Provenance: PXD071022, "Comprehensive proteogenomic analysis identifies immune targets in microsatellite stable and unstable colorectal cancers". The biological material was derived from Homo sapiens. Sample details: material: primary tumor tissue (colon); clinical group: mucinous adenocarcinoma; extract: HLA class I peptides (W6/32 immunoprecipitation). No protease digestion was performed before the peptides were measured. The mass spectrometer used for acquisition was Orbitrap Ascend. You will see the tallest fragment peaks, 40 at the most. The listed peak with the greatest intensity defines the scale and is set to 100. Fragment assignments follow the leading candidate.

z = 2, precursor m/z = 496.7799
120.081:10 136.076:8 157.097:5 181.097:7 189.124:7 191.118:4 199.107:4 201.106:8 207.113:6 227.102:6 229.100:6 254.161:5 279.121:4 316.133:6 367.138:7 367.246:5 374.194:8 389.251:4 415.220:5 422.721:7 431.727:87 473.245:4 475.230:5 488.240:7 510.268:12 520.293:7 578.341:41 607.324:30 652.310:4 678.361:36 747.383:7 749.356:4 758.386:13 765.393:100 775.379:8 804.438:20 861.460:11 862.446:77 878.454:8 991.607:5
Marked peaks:
  189.124 y2 +GL
  415.220 y4 +PE
  254.161 b2 +RP
  367.246 b3 +L
  578.341 b5 +PN
  804.438 b7 +PE
  861.460 b8 +G
  422.721 b8-NH3^2+
What it could be: {"RPLPNPEGL": "95%"}
Formula: C44H73N13O13
Theoretical neutral mass: 991.5451 Da
Mass error: +0.2 ppm
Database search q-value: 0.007
Protein's organism: Homo sapiens
Measured neutral mass: 991.545 Da
Probably co-isolated: MPSASMTRL, charge 2, m/z 497.25; its peaks: b2 229.100, b3 316.133, y3 389.251, y4 520.293, y5 607.324, y6 678.361, y7 765.393, y8 862.446